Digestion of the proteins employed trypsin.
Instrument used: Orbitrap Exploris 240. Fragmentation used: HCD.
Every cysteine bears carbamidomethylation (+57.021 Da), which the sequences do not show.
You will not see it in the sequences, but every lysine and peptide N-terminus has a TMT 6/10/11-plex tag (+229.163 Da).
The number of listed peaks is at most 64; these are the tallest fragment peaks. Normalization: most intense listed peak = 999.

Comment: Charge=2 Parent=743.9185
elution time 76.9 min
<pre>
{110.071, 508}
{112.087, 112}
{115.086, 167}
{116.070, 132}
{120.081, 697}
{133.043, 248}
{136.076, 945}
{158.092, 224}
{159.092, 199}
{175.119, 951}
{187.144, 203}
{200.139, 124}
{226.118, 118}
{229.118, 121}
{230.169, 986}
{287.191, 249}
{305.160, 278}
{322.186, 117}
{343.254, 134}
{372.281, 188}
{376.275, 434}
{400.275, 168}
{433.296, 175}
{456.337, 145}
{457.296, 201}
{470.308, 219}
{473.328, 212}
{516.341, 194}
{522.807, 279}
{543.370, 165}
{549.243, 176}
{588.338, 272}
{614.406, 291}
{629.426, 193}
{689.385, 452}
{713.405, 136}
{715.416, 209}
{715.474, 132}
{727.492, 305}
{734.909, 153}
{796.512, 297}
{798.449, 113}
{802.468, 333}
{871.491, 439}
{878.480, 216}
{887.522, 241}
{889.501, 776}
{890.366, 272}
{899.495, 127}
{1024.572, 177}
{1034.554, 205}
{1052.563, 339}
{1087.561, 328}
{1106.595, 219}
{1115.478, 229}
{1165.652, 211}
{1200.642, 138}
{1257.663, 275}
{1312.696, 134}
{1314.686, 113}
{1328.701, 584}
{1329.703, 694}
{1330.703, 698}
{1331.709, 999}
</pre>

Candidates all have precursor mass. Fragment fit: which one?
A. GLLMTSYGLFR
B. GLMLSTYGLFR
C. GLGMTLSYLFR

GLGMTLSYLFR, listed as C. Per candidate, the matched b and y ions number 9 for A, 9 for B and 15 for C.

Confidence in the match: 99%
Peak assignments: 175.12 y1, 322.19 y2, 798.45 y6, 899.50 y7, 1087.56 y9, 1200.64 y10, 287.19 b1, 400.28 b2, 457.30 b3, 588.34 b4, 689.39 b5, 802.47 b6, 889.50 b7, 1052.56 b8, 1165.65 b9, 158.09 y1-NH3, 305.16 y2-NH3, 871.49 b7-H2O, 1034.55 b8-H2O, 372.28 a2, 1024.57 a8, 734.91 precursor-H2O 2+, 112.09 immonium R-NH3, 120.08 immonium F, 136.08 immonium Y, 230.17 intact tag